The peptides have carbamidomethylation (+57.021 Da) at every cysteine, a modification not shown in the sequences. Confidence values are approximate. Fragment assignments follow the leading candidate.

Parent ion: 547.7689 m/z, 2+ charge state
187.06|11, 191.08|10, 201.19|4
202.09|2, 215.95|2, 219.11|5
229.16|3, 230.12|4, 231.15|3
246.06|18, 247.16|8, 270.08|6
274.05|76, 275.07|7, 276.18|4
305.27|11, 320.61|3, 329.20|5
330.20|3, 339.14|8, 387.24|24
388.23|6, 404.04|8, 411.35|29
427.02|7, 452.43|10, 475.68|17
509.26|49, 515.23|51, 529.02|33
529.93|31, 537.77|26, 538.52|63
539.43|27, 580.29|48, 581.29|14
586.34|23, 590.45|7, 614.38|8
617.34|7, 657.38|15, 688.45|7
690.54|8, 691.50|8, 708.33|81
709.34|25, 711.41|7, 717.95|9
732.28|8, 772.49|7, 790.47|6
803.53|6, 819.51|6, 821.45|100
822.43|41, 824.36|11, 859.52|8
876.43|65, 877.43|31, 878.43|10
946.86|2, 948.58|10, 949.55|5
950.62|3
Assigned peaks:
305.27,y3
452.43,y4
509.26,y5
580.29,y6
708.33,y7
821.45,y8
411.35,y8²⁺
274.05,b2
387.24,b3
515.23,b4
586.34,b5
790.47,b7
948.58,b9
201.19,y2-NH3
803.53,y8-H2O
772.49,b7-H2O
859.52,b8-H2O
246.06,a2
538.52,precursor-H2O²⁺
388.23,b3 13C
581.29,y6 13C
709.34,y7 13C
822.43,y8 13C
949.55,b9 13C
Sequences that fit: {"SWIQAGM(+15.99)SAK": 0.99}
Molecular formula: C47H75N13O15S | Calculated mass: 1093.5226 Da | Matched intensity: 62% | Bond coverage: 7 of 9 | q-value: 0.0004 | Neutral mass: 1093.523 Da | Residues whose order the peaks leave open: S1-W2, S8-A9

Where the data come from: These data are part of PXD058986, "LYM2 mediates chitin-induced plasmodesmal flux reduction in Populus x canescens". The sample was sourced from Populus tremula x Populus alba. Sample conditions: strain: INRA 717-1B4; material: leaf; extract: chitin bead affinity pull-down, SDS-PAGE gel slice in-gel tryptic digest. Digest: trypsin. Source instrument: LTQ Orbitrap Velos. Fragment m/z values are accurate only to about 0.5.